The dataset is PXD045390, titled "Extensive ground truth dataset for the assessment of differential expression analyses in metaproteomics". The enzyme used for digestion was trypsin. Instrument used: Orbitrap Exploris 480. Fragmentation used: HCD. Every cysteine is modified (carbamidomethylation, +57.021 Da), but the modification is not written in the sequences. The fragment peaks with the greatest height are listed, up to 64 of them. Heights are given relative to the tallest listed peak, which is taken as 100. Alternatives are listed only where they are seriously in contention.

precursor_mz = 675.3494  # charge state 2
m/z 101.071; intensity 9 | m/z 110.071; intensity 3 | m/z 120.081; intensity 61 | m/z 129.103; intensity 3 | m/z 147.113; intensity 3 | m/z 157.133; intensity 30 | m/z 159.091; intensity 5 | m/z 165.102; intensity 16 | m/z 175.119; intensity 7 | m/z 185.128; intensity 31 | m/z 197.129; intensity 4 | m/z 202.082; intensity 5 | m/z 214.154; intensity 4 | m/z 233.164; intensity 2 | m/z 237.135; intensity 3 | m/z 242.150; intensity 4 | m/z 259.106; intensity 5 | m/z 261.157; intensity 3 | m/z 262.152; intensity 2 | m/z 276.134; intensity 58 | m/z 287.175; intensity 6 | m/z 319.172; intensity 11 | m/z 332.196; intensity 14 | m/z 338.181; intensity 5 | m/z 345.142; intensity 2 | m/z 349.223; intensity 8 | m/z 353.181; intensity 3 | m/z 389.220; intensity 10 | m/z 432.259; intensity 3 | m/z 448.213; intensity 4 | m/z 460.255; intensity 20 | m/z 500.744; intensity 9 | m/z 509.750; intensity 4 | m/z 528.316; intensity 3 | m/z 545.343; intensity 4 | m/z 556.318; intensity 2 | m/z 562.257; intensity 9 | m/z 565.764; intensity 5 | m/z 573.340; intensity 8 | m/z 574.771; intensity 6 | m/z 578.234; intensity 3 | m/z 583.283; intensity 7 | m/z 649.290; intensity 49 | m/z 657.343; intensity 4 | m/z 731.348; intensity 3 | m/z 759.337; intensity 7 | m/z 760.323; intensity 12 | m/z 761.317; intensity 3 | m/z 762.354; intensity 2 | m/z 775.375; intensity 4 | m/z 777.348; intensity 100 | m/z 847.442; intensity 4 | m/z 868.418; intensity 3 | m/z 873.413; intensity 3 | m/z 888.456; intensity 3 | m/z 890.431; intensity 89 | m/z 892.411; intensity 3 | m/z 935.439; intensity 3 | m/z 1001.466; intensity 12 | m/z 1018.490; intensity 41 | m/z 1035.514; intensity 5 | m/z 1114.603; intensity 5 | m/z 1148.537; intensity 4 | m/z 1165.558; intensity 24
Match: ALFQIQSNEGSR
Certainty: 0.90
Share of listed intensity explained: 85% | Bonds covered: 10 of 11 | Residues whose order the peaks leave open: A1-L2
Matched peaks: y7 (777.348); y8 (890.431); Imm-F (120.081); internal FQ (276.134); y6 (649.290); y9 (1018.490); b2 (185.128); a2 (157.133); y10 (1165.558); b4 (460.255); b3 (332.196); y9-17 (1001.466); y7-17 (760.323); y3 (319.172); internal LFQ (389.220); y5 (562.257); Imm-Q (101.071); y9-18^2+ (500.744); b5 (573.340); y7-18 (759.337); y10^2+ (583.283); y1 (175.119); y10-17^2+ (574.771); internal SN (202.082); y4 (448.213); internal QI (242.150); a5 (545.343); y10-17 (1148.537); internal QI-28 (214.154); y9^2+ (509.750); internal LF (261.157); y8-17 (873.413); a4 (432.259); b5-17 (556.318); internal LF-28 (233.164); y2 (262.152)